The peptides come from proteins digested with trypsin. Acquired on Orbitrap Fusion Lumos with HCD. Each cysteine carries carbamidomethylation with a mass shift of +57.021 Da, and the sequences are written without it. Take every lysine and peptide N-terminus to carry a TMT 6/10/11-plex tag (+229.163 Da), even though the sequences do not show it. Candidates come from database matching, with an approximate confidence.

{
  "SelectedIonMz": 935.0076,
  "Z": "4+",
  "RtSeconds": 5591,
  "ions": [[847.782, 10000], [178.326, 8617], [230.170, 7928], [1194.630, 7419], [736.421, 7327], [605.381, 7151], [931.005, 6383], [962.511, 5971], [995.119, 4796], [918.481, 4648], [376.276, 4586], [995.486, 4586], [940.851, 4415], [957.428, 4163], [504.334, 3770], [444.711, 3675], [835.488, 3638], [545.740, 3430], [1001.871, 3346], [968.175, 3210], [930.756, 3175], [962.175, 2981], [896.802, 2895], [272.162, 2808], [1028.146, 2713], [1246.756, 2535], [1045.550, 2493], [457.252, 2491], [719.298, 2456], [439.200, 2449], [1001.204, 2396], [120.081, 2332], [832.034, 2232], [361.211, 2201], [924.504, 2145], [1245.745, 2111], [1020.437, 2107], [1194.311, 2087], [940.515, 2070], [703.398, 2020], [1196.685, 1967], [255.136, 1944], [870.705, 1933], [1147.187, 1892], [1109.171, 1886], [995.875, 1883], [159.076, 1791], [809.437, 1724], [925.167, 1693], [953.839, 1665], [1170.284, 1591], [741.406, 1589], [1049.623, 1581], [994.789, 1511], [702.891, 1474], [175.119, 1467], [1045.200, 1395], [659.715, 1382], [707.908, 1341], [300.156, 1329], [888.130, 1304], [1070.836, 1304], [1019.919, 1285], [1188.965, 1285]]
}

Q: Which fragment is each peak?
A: y1 +K at 376.276; y2 +Q at 504.334; y3 +T at 605.381; y4 +M at 736.421; y5 +V at 835.488; y7 +LT at 1049.623; y8 +F at 1196.685; y19+++ at 940.515; b1 +M at 361.211; b6 at 918.481; b8++ +KE at 702.891; b12+++ at 659.715; b13+++ +M at 703.398; b14+++ +N at 741.406; b16+++ +FG at 809.437; b17+++ +D at 847.782; b18+++ +F at 896.802; b20+++ +LT at 968.175; b21+++ +V at 1001.204; parent-NH3++++ at 930.756; imm F at 120.081; tag ion at 230.170; parent-NH3++++ M+1 at 931.005; y19+++ M+1 at 940.851

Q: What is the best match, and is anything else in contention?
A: MISEIDKEGTGKMNFGDFLTVMTQK, 0.99